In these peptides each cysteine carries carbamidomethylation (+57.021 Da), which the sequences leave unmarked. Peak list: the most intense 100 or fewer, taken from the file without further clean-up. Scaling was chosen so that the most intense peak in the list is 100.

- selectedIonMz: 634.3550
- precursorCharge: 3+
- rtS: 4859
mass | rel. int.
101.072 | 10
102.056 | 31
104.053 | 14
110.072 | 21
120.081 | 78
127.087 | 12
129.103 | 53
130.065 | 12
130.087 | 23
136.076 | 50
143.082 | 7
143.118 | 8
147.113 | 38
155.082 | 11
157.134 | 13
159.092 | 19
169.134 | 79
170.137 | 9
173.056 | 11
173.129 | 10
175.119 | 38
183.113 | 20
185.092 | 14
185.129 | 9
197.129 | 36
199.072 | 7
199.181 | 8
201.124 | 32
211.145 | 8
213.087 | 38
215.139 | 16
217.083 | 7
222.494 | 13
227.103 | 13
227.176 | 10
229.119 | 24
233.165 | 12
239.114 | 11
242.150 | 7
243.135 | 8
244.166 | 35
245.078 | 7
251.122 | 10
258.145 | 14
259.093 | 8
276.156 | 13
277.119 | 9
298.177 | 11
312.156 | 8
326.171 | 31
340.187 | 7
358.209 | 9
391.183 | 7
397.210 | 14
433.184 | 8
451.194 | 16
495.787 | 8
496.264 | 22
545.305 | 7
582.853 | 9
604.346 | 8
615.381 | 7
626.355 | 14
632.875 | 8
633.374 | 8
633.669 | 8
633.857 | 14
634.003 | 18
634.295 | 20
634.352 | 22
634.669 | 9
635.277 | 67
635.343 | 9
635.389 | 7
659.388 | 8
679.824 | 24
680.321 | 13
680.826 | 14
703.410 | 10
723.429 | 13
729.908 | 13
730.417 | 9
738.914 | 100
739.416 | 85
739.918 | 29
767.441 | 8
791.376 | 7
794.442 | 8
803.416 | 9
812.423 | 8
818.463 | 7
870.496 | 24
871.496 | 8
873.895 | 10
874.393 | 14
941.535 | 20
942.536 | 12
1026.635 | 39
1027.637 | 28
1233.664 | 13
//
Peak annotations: y1 at 147.113, y2 at 244.166, y3 at 358.209, y5 at 604.346, y6 at 703.410, y9 at 1026.635, y13++ at 738.914, b2 at 229.119, b3 at 326.171, y1-H2O at 129.103, y1-NH3 at 130.087, y13-H2O++ at 729.908, a2 at 201.124, a3 at 298.177, precursor+++ at 634.352, internal DPV at 312.156, internal PN[+0.9840]TH at 451.194, immonium H at 110.072, immonium F at 120.081, y13++ isotope at 739.416, y13++ 2nd isotope at 739.918, y9 isotope at 1027.637
Proposed peptide: IDPVPN[+0.9840]THPLLVFVNPK
Posterior probability: 99%
Calculated monoisotopic mass: 1900.0458 Da | Precursor error: -1.4 ppm | From protein: Diacylglycerol kinase alpha (DGKA, P23743) | Residues: 368-384 | Measured neutral mass: 1900.043 Da | Order taken from the database: I1-D2, P5-H8, P9-L11, F13-V14

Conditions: The sample analysed here came from Homo sapiens. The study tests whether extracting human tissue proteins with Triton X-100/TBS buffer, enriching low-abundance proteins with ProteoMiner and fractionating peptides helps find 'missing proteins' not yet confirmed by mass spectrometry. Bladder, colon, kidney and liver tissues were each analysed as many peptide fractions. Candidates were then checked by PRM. Experimental condition: material: bladder tissue; method: LC-MS/MS, Q Exactive HF. The enzyme used for digestion was trypsin. MS/MS fragmentation: HCD.